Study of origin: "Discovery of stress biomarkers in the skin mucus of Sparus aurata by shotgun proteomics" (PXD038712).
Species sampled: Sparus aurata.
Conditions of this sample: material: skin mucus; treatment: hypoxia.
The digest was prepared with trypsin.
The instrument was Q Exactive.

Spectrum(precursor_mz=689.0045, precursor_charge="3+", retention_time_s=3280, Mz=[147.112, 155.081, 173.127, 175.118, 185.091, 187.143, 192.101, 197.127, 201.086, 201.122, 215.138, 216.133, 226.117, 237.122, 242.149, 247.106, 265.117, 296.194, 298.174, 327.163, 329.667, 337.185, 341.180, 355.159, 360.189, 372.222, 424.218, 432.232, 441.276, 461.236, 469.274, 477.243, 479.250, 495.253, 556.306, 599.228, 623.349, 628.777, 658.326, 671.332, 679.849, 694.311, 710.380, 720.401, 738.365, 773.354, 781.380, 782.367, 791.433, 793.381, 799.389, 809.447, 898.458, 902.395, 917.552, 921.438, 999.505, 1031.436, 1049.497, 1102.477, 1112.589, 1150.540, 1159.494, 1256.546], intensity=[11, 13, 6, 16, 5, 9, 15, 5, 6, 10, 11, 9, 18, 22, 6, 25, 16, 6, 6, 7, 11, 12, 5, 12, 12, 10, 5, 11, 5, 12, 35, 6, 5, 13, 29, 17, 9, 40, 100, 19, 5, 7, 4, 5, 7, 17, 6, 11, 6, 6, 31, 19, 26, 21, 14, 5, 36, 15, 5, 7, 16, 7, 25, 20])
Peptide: VSKPPAASAPGAEEDPEAWR, probability 90%
Modifications: none
Formula: C90H137N25O31
Precursor error: +0.2 ppm
Share of listed intensity explained: 44%
Cleavages seen: 9 of 19
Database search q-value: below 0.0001
Species: Sparus aurata
Observed mass: 2063.992 Da
Peak identities:
mz,ion
175.118,y(1)
226.117,internal APG
298.174,b(3)-NH3
327.163,internal PAAS
329.667,y(5)²⁺
337.185,internal PPAA
355.159,internal PGAE
424.218,internal PPAAS
432.232,y(3)
495.253,internal PPAASA
599.228,internal PGAEED
628.777,y(11)²⁺
658.326,y(5)
720.401,b(8)-H2O
773.354,y(6)
791.433,b(9)-H2O
809.447,b(9)
902.395,y(7)
1031.436,y(8)
1102.477,y(9)
1159.494,y(10)
1256.546,y(11)